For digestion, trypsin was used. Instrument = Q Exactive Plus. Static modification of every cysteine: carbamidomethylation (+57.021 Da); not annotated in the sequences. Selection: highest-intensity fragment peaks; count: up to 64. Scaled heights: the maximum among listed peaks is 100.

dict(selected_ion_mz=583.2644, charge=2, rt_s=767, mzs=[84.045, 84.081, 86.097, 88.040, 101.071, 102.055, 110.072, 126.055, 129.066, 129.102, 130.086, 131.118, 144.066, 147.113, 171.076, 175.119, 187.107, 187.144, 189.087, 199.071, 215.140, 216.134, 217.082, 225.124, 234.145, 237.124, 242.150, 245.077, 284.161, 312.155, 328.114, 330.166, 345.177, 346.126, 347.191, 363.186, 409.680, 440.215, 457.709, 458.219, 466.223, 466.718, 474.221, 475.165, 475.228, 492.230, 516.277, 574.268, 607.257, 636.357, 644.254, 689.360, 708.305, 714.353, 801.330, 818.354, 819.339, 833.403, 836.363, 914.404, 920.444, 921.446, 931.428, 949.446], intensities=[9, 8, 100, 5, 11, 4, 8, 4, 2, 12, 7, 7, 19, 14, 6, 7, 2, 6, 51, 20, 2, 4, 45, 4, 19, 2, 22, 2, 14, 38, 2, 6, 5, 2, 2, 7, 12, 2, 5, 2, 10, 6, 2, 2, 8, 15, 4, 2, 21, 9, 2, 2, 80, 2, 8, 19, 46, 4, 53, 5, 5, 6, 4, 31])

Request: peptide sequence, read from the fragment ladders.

The precursor m/z of 583.2644 at charge 2+ translates to a neutral mass of 1164.514 Da.

y-ion series, C-terminus onward, starting at 19.018 (water plus a proton):
y1 147.113: +128.095 = K
y2 234.145: +87.032 = S
y3 363.186: +129.041 = E
y4 492.230: +129.044 = E
y5 607.257: +115.027 = D
y6 708.305: +101.048 = T
y7 836.363: +128.058 = Q
y8 949.446: +113.083 = L/I
Intact peptide (MH+) less the final y ion: 216.08 = a gap that fits D + T, or E + S (order open)

b series, read from the N-terminus, starting from a proton (1.007):
b2 217.082: +216.075 = a gap that fits D + T, or E + S (order open)
b3 330.166: +113.084 = L/I
b4 458.219: +128.053 = Q

Combined: [216.075]LQTDEESK. These steps give only the mass of each gap. L stands for leucine or isoleucine, which have the same mass.

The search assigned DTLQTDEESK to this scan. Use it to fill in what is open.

216.075 Da is DT, whose residues add up to 216.075.
Total: 1164.515 Da calculated, 1164.514 Da from the precursor.

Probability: 99%
Interpreted peaks: imm. L/I = 86.097, y6 = 708.305, y7 = 836.363, a2 = 189.087, y7-NH3 = 819.339, b2 = 217.082, b3-H2O = 312.155, y8 = 949.446, internal LQ = 242.150, y5 = 607.257, b2-H2O = 199.071, y2 = 234.145, y7-H2O = 818.354, y4 = 492.230, y1 = 147.113, y1-H2O = 129.102, y7-H2O++ = 409.680, imm. Q = 101.071, y8-H2O++ = 466.223, imm. E-H2O = 84.045, y8++ = 475.228, imm. K-NH3 = 84.081, y3 = 363.186, y1-NH3 = 130.086, internal TL-CO = 187.144, y8-NH3++ = 466.718, b3 = 330.166, a1 = 88.040, y3-H2O = 345.177, imm. E = 102.055, y2-H2O = 216.134, y8-H2O = 931.428, internal DE = 245.077, internal TDE-H2O = 328.114, b4 = 458.219, internal TDE = 346.126, y4-H2O = 474.221, internal TDEE = 475.165, b4-H2O = 440.215, internal TL = 215.140